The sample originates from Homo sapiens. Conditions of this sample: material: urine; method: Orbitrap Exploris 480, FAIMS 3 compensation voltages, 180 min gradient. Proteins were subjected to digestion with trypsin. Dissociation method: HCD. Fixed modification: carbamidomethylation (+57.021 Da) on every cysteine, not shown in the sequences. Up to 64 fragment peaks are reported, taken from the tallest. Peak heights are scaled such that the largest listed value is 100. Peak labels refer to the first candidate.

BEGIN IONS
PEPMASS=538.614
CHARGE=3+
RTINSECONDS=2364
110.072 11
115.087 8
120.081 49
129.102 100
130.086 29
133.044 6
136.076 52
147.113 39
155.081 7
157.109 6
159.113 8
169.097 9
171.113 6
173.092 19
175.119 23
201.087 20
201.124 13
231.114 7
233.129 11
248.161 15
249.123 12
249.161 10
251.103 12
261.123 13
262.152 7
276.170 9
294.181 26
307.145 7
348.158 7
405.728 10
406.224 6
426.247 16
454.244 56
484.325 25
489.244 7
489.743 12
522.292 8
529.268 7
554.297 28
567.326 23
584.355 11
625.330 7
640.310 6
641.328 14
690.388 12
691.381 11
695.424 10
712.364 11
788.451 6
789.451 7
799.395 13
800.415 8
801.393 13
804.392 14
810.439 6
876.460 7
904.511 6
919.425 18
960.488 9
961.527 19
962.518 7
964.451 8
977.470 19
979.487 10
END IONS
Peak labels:
  120.08 imm F
  129.10 y1-H2O
  130.09 y1-NH3
  136.08 imm Y
  147.11 y1
  276.17 y2-H2O
  294.18 y2
  348.16 int YSP
  405.73 b7^2
  426.25 a4
  454.24 b4
  554.30 y4
  567.33 b5
  641.33 y5
  695.42 b6
  804.39 y6
  810.44 b7
  919.43 y7
Suggested sequence: RPAEIKDYSPYFK
Confidence: 0.99
Intensity explained: 51%
Species: Homo sapiens
Residues whose order the peaks leave open: R1-E4, P10-Y11